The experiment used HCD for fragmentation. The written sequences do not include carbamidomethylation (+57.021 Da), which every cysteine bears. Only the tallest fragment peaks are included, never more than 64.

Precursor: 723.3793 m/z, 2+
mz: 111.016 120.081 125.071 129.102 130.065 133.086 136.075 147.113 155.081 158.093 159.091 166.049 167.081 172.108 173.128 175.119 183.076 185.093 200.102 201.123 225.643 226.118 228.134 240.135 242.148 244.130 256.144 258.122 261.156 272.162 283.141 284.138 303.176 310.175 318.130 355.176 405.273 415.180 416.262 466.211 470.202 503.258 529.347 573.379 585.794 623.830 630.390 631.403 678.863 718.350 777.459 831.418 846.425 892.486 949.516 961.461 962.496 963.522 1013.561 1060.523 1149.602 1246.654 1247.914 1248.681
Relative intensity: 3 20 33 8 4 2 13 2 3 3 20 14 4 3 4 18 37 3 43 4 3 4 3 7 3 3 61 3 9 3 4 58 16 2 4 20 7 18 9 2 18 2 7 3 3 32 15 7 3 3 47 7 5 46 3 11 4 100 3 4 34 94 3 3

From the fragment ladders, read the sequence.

Precursor (2+) at m/z 723.3793: neutral mass 1444.744 Da.

y ladder, starting at 19.018 for water plus a proton, read from the C-terminus:
y1 175.119: +156.101 = R
y 303.176: +128.057 = possibly Q, or A + G (order not shown)
y 416.262: +113.086 = L/I
y 529.347: +113.085 = L/I
y 630.390: +101.043 = T
y 777.459: +147.069 = F
y 892.486: +115.027 = D
y 963.522: +71.036 = A
y 1149.602: +186.080 = W
y 1246.654: +97.052 = P
Gap between the last y ion and the whole peptide (MH+): 199.10 = possibly A + Q (order not shown)

These steps get as far as {199.10}PWADFTLL{128.057}R, leaving the gaps open. Leu and Ile weigh the same, so both are written L.

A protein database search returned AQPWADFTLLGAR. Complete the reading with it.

AQ weighs 199.096, for the gap of 199.10.
GA weighs 128.059, for the gap of 128.057.
Peptide mass: 1444.746 Da (calculated).

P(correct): 99%
Fragment annotation: 963.522 y9, 1246.654 y11, 256.144 internal-PW-CO, 284.138 internal-PW, 777.459 y7, 892.486 y8, 200.102 b2, 183.076 b2-NH3, 1149.602 y10, 623.830 y11++, 120.081 immonium F, 159.091 immonium W, 355.176 internal-PWA, 175.119 y1, 470.202 internal-PWAD, 303.176 y3, 630.390 y6, 416.262 y4, 529.347 y5, 226.118 internal-QP, 172.108 a2, 158.093 y1-NH3, 258.122 internal-WA, 242.148 internal-LGA, 466.211 b4-NH3